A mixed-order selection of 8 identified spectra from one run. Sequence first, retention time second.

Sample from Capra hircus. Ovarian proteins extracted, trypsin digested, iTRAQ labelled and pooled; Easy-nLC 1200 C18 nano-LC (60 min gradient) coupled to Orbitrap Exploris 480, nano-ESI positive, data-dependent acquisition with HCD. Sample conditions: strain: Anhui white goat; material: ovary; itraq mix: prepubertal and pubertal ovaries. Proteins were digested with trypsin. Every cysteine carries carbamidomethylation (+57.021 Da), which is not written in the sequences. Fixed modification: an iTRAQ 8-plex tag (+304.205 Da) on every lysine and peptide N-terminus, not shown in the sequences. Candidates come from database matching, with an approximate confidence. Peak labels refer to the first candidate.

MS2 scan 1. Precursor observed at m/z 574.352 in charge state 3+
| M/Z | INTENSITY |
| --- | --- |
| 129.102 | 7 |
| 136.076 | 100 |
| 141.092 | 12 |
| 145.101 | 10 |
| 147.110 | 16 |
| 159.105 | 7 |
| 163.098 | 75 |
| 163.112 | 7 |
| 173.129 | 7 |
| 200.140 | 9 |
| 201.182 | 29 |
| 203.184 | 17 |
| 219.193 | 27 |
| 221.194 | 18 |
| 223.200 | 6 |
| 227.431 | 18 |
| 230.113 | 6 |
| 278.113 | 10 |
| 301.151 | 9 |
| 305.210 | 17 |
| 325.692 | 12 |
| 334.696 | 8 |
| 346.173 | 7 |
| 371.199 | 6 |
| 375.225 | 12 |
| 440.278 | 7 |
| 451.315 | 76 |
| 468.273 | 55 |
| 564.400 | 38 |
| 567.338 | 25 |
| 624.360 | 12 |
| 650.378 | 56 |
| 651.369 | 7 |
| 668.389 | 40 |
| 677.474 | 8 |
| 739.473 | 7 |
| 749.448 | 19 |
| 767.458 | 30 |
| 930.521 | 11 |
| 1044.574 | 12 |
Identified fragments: 136.076 is immonium Y, 451.315 is y1, 650.378 is b3-H2O, 468.273 is b1, 668.389 is b3, 564.400 is y2, 767.458 is b4, 567.338 is b2, 749.448 is b4-H2O, 305.210 is cleaved tag, 1044.574 is b6, 930.521 is b5, 278.113 is internal YN, 440.278 is a1
Proposed peptides:
1. YVTVYNLIK 99%
Eluted at 52.0 min

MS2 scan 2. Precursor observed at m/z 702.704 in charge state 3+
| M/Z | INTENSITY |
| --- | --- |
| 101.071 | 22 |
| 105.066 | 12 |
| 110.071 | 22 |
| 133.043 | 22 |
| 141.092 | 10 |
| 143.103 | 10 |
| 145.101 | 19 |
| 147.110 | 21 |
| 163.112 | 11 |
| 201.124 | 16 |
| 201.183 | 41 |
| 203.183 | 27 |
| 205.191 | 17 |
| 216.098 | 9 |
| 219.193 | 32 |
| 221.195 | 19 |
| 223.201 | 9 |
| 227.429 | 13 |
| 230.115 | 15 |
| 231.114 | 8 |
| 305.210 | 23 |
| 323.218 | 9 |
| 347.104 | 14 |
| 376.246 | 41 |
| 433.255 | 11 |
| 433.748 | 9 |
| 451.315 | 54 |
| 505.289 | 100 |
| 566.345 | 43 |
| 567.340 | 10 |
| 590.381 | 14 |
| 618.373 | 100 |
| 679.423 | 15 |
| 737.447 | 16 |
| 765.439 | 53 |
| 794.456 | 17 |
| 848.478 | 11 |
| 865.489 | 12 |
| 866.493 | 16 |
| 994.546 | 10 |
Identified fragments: 618.373 is b3, 505.289 is b2, 451.315 is y1, 765.439 is b4, 566.345 is y2, 376.246 is b1, 305.210 is cleaved tag, 133.043 is immonium C(cam), 101.071 is immonium Q, 794.456 is y4, 866.493 is b5, 737.447 is a4, 679.423 is y3, 590.381 is a3, 865.489 is y5, 848.478 is b5-H2O, 433.255 is y5^2, 994.546 is b6, 216.098 is internal QS
Proposed peptides:
1. AELFTQSCADLDK 99%
Eluted at 44.5 min

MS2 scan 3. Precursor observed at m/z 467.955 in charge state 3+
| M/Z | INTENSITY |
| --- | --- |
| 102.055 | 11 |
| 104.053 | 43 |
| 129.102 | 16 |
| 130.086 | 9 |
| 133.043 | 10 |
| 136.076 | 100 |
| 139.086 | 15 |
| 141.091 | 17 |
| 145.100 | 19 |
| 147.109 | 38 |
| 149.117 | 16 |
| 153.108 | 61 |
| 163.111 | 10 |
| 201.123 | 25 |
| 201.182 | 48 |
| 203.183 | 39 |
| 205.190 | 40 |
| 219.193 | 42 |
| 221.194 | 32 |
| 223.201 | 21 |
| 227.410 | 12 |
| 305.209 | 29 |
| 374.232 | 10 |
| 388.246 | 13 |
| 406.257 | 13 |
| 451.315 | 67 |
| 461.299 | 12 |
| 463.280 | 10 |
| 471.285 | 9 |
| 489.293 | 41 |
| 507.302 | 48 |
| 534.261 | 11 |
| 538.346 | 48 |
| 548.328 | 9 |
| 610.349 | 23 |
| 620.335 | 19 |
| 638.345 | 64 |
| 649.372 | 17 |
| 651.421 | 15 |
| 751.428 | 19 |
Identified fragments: 451.315 is y1, 638.345 is b3, 538.346 is y2, 507.302 is b2, 104.053 is immonium M, 489.293 is b2-H2O, 305.209 is cleaved tag, 610.349 is a3, 620.335 is b3-H2O, 751.428 is b4, 406.257 is b1
Proposed peptides:
1. TTMLLSK 99%
Eluted at 39.3 min

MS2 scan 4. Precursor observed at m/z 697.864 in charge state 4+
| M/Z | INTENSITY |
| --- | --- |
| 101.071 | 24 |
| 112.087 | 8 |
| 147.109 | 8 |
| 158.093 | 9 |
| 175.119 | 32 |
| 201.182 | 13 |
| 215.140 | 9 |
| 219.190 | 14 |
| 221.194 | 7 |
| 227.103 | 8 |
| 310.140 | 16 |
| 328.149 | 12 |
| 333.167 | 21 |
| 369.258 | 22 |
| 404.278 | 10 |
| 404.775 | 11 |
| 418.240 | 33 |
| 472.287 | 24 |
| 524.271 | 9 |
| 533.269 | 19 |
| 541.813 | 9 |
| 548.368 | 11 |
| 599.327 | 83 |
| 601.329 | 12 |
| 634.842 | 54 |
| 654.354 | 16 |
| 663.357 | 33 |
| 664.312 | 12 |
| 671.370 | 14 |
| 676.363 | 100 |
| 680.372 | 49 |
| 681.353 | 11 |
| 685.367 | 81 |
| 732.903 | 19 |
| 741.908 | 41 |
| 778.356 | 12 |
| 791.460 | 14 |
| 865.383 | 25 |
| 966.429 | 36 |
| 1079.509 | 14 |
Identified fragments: 676.363 is b7-H2O^2, 599.327 is b5^2, 685.367 is b7^2, 634.842 is b6^2, 741.908 is b8^2, 966.429 is y9, 418.240 is y4, 175.119 is y1, 865.383 is y8, 101.071 is immonium Q, 369.258 is b1^2, 732.903 is b8-H2O^2, 533.269 is y5, 1079.509 is y10, 791.460 is b9^2, 664.312 is y6, 778.356 is y7, 404.775 is b2^2, 215.140 is internal TL, 158.093 is y1-NH3, 541.813 is b4^2, 112.087 is immonium R-NH3
Proposed peptides:
1. KACNDATLVQITSNMDSVGR 99%
Eluted at 42.9 min

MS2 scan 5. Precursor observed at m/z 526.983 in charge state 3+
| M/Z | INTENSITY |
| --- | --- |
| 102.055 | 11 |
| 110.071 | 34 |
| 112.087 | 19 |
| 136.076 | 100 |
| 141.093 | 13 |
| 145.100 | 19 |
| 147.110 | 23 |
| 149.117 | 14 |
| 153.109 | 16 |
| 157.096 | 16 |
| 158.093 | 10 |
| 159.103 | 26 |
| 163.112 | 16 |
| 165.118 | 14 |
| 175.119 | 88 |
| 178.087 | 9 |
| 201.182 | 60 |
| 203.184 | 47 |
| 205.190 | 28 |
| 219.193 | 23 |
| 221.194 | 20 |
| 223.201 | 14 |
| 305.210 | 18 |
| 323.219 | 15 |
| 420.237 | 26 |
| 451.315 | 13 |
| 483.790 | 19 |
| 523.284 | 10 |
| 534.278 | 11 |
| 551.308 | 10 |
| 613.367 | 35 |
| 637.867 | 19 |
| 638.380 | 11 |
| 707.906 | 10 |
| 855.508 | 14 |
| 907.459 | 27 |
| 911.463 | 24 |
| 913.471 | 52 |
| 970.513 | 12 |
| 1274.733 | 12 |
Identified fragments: 175.119 is y1, 613.367 is y5, 420.237 is b1, 112.087 is immonium R-NH3, 483.790 is b3^2, 305.210 is cleaved tag, 534.278 is b2, 102.055 is immonium E, 158.093 is y1-NH3
Proposed peptides:
1. DNKPLVER 95%
Eluted at 24.1 min

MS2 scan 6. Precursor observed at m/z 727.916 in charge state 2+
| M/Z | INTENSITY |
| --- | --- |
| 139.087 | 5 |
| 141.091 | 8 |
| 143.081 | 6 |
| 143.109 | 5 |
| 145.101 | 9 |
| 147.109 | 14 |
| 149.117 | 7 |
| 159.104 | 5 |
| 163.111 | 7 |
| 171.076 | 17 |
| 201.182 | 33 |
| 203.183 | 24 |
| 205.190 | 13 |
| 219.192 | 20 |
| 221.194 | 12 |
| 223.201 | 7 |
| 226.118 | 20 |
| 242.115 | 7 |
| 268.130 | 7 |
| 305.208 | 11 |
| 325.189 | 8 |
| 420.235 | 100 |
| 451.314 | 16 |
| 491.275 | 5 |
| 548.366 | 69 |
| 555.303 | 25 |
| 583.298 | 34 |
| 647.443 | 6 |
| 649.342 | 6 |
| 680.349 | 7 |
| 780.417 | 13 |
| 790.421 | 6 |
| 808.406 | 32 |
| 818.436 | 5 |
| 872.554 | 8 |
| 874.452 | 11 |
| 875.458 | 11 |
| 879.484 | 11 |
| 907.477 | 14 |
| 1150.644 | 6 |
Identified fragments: 420.235 is b1, 548.366 is y2, 583.298 is b2, 808.406 is b4, 555.303 is a2, 226.118 is internal PQ, 451.314 is y1, 907.477 is b5, 780.417 is a4, 305.208 is cleaved tag, 879.484 is a5, 872.554 is y5, 680.349 is b3
Proposed peptides:
1. DYPQVPK 90%
Eluted at 31.3 min

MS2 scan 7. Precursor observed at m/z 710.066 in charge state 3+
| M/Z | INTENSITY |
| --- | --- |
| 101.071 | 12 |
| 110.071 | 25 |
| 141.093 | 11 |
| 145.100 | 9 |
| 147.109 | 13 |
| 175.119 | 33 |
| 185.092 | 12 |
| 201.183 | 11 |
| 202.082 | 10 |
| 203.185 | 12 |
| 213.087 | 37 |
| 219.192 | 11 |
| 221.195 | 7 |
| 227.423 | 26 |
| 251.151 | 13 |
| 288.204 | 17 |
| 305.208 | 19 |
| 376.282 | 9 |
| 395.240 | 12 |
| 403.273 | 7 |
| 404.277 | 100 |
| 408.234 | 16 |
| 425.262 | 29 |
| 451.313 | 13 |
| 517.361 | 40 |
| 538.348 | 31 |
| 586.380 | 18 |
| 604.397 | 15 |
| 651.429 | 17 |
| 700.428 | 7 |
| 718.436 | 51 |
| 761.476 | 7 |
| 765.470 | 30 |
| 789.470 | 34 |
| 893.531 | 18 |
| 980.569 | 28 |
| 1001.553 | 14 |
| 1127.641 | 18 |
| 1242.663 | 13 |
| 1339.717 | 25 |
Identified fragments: 404.277 is b1, 718.436 is b4, 517.361 is b2, 213.087 is internal PD, 789.470 is b5, 175.119 is y1, 538.348 is y4, 765.470 is y6, 425.262 is y3, 980.569 is y8, 1339.717 is y11, 110.071 is immonium H, 1127.641 is y9, 893.531 is y7, 586.380 is b3-H2O, 288.204 is y2, 651.429 is y5, 408.234 is y3-NH3, 604.397 is b3, 1001.553 is b7, 1242.663 is y10, 251.151 is internal LH, 101.071 is immonium Q, 185.092 is internal PD-CO, 202.082 is internal SN, 376.282 is a1, 700.428 is b4-H2O, 761.476 is a5
Proposed peptides:
1. VISNAPDFSQNLLHIR 99%
Eluted at 50.4 min

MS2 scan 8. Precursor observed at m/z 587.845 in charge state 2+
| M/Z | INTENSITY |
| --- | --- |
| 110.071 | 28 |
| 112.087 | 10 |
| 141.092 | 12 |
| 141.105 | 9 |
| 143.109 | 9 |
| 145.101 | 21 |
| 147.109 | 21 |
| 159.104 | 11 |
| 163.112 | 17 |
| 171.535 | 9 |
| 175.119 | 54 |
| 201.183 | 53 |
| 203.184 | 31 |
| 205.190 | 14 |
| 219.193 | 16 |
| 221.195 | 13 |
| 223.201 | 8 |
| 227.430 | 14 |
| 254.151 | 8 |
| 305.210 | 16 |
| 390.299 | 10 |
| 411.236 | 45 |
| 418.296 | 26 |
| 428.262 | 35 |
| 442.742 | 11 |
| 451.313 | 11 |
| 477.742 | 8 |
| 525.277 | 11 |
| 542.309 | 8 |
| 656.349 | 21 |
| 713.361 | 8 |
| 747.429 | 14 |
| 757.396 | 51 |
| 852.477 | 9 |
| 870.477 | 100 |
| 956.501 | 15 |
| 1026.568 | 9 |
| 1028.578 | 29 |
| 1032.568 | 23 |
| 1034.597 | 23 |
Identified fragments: 175.119 is y1, 757.396 is y7, 411.236 is y4-NH3, 428.262 is y4, 418.296 is b1, 656.349 is y6, 305.210 is cleaved tag, 747.429 is b4, 525.277 is y5-NH3, 112.087 is immonium R-NH3, 390.299 is a1, 542.309 is y5, 254.151 is internal PGV
Proposed peptides:
1. LTNNPGVR 99%
Eluted at 25.7 min